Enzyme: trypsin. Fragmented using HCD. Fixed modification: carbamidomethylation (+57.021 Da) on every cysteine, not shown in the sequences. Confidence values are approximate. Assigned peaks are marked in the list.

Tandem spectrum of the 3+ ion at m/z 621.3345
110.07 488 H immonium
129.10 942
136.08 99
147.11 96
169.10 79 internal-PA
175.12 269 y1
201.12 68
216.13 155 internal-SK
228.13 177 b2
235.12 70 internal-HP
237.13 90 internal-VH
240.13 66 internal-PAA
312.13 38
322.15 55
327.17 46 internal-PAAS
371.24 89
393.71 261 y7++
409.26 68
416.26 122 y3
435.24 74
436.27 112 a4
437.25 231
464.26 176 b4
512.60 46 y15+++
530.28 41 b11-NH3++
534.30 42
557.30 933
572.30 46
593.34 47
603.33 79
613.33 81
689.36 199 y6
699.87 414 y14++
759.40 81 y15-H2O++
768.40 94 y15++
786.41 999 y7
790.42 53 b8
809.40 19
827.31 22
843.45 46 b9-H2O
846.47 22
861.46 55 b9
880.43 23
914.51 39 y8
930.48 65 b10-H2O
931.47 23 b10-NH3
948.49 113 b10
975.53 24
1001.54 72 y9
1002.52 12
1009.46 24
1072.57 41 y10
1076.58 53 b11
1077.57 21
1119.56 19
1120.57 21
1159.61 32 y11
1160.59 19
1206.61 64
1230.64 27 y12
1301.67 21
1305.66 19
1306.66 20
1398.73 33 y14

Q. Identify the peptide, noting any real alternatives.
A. LNVHPAASASKPSADQIR
P(correct): 99%